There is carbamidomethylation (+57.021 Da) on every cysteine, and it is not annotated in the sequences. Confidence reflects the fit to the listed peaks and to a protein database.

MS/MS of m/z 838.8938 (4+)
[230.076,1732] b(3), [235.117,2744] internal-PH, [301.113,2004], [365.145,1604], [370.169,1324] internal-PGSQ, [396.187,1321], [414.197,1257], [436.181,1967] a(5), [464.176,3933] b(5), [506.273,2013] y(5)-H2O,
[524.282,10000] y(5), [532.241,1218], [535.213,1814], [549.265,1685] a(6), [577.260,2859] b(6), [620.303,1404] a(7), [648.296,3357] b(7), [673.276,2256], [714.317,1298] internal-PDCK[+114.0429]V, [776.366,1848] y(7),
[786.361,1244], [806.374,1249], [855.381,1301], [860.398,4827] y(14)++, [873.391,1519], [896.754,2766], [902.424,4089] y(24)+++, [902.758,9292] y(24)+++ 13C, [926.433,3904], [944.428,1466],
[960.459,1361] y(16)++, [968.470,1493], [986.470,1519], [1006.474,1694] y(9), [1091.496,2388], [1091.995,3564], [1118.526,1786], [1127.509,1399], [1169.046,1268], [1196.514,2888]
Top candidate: GGDYALAPGSQTSDLSLPDCK[+114.0429]VMVHDPHSLA
Est. probability: 0.90
Other candidates: n/a
Modified residues: a diglycine remnant of ubiquitin on K21; Error: -1.2 ppm; Share of listed intensity explained: 58%; Bonds covered: 9 of 30; Neutral mass: 3351.546 Da; Order not fixed by the main ion series: G1-D3, Y4-A5, P8-L15, S16-L17, P18-V22, M23-V24, H25-D26, P27-A31

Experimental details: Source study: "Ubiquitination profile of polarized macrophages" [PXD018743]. Source organism: Mus musculus. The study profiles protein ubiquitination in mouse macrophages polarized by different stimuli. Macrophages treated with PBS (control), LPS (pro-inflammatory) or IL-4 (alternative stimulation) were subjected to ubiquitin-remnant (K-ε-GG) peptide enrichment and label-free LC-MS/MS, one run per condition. Conditions of this sample: material: macrophages; treatment: interleukin-4; extract: K-ε-GG ubiquitin remnant peptide enrichment. The protein sample was treated with trypsin for digestion. The instrument was Q Exactive, and the fragmentation method was HCD.